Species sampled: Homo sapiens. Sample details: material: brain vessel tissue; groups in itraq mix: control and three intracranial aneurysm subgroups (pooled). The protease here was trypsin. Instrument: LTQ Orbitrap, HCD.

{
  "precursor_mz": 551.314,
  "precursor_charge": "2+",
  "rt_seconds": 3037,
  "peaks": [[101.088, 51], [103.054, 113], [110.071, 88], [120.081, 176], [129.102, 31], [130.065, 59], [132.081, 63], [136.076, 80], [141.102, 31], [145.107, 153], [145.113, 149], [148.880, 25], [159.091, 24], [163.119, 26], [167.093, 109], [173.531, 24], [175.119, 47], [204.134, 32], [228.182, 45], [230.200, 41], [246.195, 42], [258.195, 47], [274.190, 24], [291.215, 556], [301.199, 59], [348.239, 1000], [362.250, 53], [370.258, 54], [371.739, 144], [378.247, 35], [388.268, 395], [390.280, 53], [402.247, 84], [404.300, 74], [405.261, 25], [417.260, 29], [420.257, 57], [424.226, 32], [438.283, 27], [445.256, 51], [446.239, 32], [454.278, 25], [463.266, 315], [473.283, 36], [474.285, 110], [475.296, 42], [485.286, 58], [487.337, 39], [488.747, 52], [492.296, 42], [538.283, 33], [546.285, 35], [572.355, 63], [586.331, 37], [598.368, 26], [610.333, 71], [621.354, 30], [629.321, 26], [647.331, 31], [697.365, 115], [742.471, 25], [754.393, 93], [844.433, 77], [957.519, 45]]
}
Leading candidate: (+144.10)-IFSFDGK(+144.10) (prob. 99%)
Modifications: an iTRAQ 4-plex tag on the N-terminus and an iTRAQ 4-plex tag on K7; Theoretical neutral mass: 1100.6110 Da; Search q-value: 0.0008; Protein match: Collagen alpha-1(XVIII) chain (COL18A1, P39060); Taxon: Homo sapiens; Measured neutral mass: 1100.613 Da; Stretches of unproven order: none
Fragment assignments:
ion	m/z
y2	348.24
y1	291.22
y3	463.27
immonium F	120.08
y5	697.37
b3-H2O	474.29
b5	754.39
y6	844.43
y4	610.33
y3-H2O	445.26
b1	258.20
b3	492.30
a1	230.20
y3-NH3	446.24
b4-H2O	621.35
b2	405.26
y1-NH3	274.19